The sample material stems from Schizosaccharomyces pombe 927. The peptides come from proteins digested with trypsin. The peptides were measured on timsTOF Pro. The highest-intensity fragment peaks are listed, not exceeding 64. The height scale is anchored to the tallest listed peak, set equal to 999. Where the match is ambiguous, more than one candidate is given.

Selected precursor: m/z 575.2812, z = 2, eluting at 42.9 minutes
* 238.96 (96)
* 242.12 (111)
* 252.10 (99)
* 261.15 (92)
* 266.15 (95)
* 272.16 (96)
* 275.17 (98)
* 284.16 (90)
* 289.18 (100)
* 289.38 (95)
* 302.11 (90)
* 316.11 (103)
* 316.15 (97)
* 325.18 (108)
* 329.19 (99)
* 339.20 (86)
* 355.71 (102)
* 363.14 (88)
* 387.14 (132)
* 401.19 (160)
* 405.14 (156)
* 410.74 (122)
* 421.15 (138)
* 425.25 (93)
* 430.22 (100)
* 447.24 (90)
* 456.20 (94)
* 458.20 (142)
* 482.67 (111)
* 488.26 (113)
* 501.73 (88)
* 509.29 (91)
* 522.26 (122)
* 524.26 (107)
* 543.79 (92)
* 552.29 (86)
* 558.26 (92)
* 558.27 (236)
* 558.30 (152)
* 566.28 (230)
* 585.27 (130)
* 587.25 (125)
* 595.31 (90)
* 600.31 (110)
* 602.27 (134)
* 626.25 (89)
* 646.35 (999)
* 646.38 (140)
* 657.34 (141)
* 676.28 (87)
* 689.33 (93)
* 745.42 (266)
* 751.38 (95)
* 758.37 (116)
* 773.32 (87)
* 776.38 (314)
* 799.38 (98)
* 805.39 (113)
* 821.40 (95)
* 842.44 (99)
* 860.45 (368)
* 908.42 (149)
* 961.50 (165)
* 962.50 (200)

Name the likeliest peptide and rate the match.
GMTDVASQVNK
Probability correct: 99%
Runners-up: nothing close

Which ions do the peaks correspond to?
261.15: y2; 316.15: internal TDV; 387.14: b4-H2O; 405.14: b4; 566.28: parent-H2O++; 646.35: y6; 745.42: y7; 773.32: b8-NH3; 842.44: y8-H2O; 860.45: y8; 961.50: y9; 962.50: y9 M+1

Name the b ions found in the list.
b4.

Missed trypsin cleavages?
Zero.

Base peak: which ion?
m/z 646.35 is assigned as y6, that is, the last 6 residues (ASQVNK), charge 1+.

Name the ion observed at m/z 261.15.
It is y2 at m/z 261.15: the last 2 residues (NK), charge 1+.